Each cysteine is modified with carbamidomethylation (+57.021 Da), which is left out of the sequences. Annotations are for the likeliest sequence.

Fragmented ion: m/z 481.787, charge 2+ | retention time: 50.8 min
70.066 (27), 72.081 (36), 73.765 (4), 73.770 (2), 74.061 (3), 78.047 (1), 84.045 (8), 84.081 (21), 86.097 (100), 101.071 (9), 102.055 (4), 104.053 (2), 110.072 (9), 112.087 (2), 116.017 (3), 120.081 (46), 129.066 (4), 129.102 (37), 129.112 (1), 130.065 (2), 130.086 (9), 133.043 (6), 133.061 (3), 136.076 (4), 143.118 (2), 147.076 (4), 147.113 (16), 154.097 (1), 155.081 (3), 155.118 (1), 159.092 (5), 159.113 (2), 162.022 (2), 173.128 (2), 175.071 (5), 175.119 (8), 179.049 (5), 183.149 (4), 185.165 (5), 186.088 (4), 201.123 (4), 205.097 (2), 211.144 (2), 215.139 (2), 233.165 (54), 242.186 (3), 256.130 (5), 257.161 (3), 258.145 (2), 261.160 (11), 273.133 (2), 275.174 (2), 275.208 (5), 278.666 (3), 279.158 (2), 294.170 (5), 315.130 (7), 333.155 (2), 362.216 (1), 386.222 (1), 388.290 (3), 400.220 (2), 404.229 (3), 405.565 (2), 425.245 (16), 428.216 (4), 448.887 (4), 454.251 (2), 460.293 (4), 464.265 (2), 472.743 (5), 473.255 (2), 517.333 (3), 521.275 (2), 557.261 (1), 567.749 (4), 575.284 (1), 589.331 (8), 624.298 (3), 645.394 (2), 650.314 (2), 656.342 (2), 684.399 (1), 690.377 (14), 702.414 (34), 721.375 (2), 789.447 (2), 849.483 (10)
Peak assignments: 147.113 [y1 +K], 261.160 [b2 +FL], 589.331 [b5 +KEA], 702.414 [b6 +I], 129.102 [y1-H2O], 130.086 [y1-NH3], 684.399 [b6-H2O], 400.220 [b7-NH3²⁺], 233.165 [a2], 242.186 [int(LK)], 258.145 [int(KE)], 428.216 [int(EAIN)], 84.045 [immonium E-H2O], 84.081 [immonium K-NH3], 86.097 [immonium L/I], 102.055 [immonium E], 120.081 [immonium F]
Peptide matches:
#1 FLKEAINK (0.75)
#2 LFKEAINK (0.05)
Two adjacent residues could be the other way round.

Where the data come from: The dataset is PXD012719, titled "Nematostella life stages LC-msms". The biological source of the sample is Nematostella vectensis. The protease here was trypsin. The spectra come from Q Exactive, and fragmentation was by HCD.